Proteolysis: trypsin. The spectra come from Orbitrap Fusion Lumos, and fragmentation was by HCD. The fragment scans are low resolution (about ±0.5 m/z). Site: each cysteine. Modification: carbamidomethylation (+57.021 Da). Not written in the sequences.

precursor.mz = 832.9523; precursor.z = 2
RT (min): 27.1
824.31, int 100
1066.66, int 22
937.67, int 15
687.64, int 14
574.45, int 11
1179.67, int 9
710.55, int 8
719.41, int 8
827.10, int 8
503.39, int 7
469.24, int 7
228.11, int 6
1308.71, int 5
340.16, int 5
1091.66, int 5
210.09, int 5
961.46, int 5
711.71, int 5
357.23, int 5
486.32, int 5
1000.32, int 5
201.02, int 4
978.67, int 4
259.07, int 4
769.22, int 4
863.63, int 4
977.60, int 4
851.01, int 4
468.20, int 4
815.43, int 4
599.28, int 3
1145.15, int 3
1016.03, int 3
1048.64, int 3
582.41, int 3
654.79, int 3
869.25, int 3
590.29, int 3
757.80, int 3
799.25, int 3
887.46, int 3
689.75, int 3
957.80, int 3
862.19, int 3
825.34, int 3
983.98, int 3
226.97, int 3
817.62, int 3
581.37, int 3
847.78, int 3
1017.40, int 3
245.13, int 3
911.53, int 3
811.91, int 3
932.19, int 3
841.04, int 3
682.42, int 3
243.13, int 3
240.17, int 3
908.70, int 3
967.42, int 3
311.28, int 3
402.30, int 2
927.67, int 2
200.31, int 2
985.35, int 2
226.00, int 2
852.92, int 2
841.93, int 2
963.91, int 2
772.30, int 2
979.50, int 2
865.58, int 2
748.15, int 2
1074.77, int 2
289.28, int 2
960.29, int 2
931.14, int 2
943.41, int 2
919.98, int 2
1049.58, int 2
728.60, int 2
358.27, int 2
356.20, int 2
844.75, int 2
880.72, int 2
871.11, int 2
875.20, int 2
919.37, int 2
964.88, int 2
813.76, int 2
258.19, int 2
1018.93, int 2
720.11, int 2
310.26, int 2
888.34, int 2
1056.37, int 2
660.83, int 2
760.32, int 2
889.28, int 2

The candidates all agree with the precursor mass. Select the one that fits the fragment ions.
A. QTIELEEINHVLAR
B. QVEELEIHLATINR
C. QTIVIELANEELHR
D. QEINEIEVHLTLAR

Selected: B, QVEELEIHLATINR.

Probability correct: 99%
Assigned peaks: {"200.31": "a2", "289.28": "y2", "340.16": "b3-NH3", "357.23": "b3", "402.30": "y3", "468.20": "b4-H2O", "469.24": "b4-NH3", "503.39": "y4", "574.45": "y5", "581.37": "b5-H2O", "582.41": "b5-NH3", "687.64": "y6", "710.55": "b6-H2O or y12-H2O^2+", "719.41": "y12^2+", "824.31": "p-H2O^2+", "937.67": "y8", "978.67": "b8", "979.50": "b8 13C", "1048.64": "y9-H2O", "1066.66": "y9", "1091.66": "b9", "1179.67": "y10"}